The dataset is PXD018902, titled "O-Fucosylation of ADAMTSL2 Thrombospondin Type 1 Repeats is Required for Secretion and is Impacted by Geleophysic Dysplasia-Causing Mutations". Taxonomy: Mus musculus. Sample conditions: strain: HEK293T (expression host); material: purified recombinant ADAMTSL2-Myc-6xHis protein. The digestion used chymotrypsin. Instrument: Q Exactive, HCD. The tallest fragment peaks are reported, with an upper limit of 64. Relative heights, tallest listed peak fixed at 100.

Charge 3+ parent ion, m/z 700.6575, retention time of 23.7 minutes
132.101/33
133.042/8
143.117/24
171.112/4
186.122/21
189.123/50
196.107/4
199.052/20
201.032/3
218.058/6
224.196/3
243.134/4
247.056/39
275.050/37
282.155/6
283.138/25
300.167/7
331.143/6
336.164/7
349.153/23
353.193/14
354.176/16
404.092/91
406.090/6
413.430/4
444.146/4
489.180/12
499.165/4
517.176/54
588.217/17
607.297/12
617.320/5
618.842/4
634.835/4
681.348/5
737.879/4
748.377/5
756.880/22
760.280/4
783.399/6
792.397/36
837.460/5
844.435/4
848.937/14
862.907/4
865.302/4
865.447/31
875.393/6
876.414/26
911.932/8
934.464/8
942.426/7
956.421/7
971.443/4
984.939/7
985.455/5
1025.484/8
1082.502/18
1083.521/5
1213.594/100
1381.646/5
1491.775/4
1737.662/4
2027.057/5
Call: C[Pyro-carbamidomethyl]MELANGKPQIRSGPEC[Carbamidomethyl]GL, favoured
Observed mass: 2098.951 Da
Fragment annotation:
132.101/33 [y1]
133.042/8 [C(cam) immonium]
143.117/24 [?]
171.112/4 [y2-18]
186.122/21 [internal-GK]
189.123/50 [y2]
196.107/4 [?]
199.052/20 [?]
201.032/3 [?]
218.058/6 [internal-C[Carbamidomethyl]G]
224.196/3 [?]
243.134/4 [internal-EL]
247.056/39 [a2]
275.050/37 [b2]
282.155/6 [?]
283.138/25 [?]
300.167/7 [internal-NGK]
331.143/6 [y3-18]
336.164/7 [?]
349.153/23 [y3]
353.193/14 [?]
354.176/16 [?]
404.092/91 [b3]
406.090/6 [?]
413.430/4 [?]
444.146/4 [?]
489.180/12 [a4]
499.165/4 [b4-18]
517.176/54 [b4]
588.217/17 [b5]
607.297/12 [y11^2]
617.320/5 [?]
618.842/4 [?]
634.835/4 [?]
681.348/5 [?]
737.879/4 [?]
748.377/5 [y14-17^2]
756.880/22 [y14^2]
760.280/4 [?]
783.399/6 [y15-18^2]
792.397/36 [y15^2]
837.460/5 [?]
844.435/4 [?]
848.937/14 [y16^2]
862.907/4 [?]
865.302/4 [?]
865.447/31 [?]
875.393/6 [y8]
876.414/26 [b16^2]
911.932/8 [?]
934.464/8 [?]
942.426/7 [?]
956.421/7 [b17^2]
971.443/4 [?]
984.939/7 [b18^2]
985.455/5 [?]
1025.484/8 [?]
1082.502/18 [?]
1083.521/5 [?]
1213.594/100 [y11]
1381.646/5 [b12]
1491.775/4 [?]
1737.662/4 [?]
2027.057/5 [?]